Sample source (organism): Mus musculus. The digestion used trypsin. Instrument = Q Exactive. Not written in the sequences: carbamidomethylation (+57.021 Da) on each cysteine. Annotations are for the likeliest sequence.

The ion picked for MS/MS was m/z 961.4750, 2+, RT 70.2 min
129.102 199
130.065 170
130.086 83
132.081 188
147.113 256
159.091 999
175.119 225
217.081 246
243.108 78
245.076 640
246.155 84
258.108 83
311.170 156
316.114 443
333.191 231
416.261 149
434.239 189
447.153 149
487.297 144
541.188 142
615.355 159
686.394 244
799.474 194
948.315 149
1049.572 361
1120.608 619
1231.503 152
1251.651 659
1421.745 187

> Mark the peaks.
mz,ion
175.119,y1 +R
246.155,y2 +A
416.261,y4 +GL
487.297,y5 +A
615.355,y6 +Q
686.394,y7 +A
799.474,y8 +L
1049.572,y10 +SY
1120.608,y11 +A
1251.651,y12 +M
1421.745,y14 +GL
245.076,b2 +DE
316.114,b3 +A
541.188,b6-17
217.081,a2
243.108,int ANG

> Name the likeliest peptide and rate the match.
DEAANGLMASYLAQAGLAR
Estimated probability: 99%
Alternative assignments: -

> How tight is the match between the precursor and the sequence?
Calculated m/z 961.4755 implies an error of -0.5 ppm.

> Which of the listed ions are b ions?
b2 and b3.